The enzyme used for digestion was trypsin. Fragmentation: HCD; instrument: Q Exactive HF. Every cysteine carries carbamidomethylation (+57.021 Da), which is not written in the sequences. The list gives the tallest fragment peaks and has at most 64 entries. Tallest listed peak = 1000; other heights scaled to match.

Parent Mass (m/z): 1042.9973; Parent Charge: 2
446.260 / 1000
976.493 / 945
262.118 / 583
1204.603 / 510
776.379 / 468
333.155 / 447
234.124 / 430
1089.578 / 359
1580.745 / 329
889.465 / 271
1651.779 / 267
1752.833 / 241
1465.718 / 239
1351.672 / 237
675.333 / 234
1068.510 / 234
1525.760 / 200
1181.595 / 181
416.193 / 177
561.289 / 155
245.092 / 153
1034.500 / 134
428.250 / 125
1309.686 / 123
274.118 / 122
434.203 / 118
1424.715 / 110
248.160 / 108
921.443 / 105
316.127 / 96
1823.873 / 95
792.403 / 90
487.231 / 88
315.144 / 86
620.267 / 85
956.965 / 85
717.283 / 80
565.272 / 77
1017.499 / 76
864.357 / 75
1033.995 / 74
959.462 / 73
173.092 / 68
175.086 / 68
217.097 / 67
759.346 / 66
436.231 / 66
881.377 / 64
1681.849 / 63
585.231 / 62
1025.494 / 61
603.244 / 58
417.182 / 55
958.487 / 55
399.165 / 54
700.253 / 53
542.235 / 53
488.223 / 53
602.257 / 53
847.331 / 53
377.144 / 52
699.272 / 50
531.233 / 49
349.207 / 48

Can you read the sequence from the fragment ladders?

Precursor at m/z 1042.9973 and 2+, hence neutral mass 2083.980 Da.

Stepping through the y ions from the C-terminus, beginning from water plus a proton (19.018):
y2 248.160: +229.142 = a gap consistent with K + T
y3 349.207: +101.047 = T
y4 446.260: +97.053 = P
y5 561.289: +115.029 = D
y6 675.333: +114.044 = N
y7 776.379: +101.046 = T
y8 889.465: +113.086 = L/I
y9 976.493: +87.028 = S
y10 1089.578: +113.085 = L/I
y11 1204.603: +115.025 = D
y12 1351.672: +147.069 = F
y13 1465.718: +114.046 = N
y14 1580.745: +115.027 = D
y15 1651.779: +71.034 = A
y16 1752.833: +101.054 = T
y17 1823.873: +71.040 = A
Last y ion to MH+: 261.11 = a gap consistent with F + N

b ions in order from the N-terminus, measured from a proton (1.007):
b2 262.118: +261.111 = a gap consistent with F + N
b3 333.155: +71.037 = A
b4 434.203: +101.048 = T
b 620.267: +186.064 = a gap consistent with W, or A + D, or E + G
b 881.377: +261.110 = a gap consistent with F + N

Together the steps give (261.111 Da)ATADNFDLSLTNDPT(229.142 Da), with each open stretch written as its mass. Leu and Ile weigh the same, so both are written L.

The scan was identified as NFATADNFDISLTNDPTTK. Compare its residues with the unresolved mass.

261.111 = NF (calculated 261.111)
229.142 = TK (calculated 229.143)
The peptide's calculated mass is 2083.970 Da.

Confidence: 90%
Peak assignments:
446.26,y4
976.49,y9
262.12,b2
1204.60,y11
776.38,y7
333.16,b3
234.12,a2
1089.58,y10
1580.75,y14
889.47,y8
1651.78,y15
1752.83,y16
1465.72,y13
1351.67,y12
675.33,y6
416.19,b4-H2O
561.29,y5
245.09,b2-NH3
1034.50,parent-H2O++ isotope
428.25,y4-H2O
434.20,b4
248.16,y2
316.13,b3-NH3
1823.87,y17
487.23,b5-H2O
315.14,b3-H2O
620.27,b6
717.28,b7-NH3
864.36,b8-NH3
1034.00,parent-H2O++
959.46,y9-NH3
173.09,int AT
759.35,y7-NH3
881.38,b8
603.24,b6-NH3
958.49,y9-H2O
602.26,b6-H2O
377.14,int DNF
349.21,y3